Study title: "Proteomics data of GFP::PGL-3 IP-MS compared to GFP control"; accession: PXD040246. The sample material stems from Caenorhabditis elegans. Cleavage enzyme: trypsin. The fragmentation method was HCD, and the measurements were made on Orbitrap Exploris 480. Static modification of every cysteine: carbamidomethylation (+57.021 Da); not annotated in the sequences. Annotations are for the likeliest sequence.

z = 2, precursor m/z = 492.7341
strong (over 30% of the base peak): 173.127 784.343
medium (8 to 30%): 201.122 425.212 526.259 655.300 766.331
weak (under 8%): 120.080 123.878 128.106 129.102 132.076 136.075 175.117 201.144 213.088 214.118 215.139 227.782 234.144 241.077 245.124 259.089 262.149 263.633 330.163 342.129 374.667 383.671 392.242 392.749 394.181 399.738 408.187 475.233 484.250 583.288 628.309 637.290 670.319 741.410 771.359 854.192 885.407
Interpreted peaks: 136.075 -> immonium Y, 173.127 -> a_2, 175.117 -> y_1, 201.122 -> b_2, 245.124 -> y_2-17, 259.089 -> internal EE, 262.149 -> y_2, 263.633 -> y_4(2+), 330.163 -> b_3, 383.671 -> y_6-18(2+), 408.187 -> y_3-17, 425.212 -> y_3, 526.259 -> y_4, 637.290 -> y_5-18, 655.300 -> y_5, 766.331 -> y_6-18, 784.343 -> y_6
Rank 1: SLEETYSR
Probability correct: 99%
Molecular formula: C41H65N11O17
Intensity explained: 85%
Backbone bonds with an ion: 6 of 7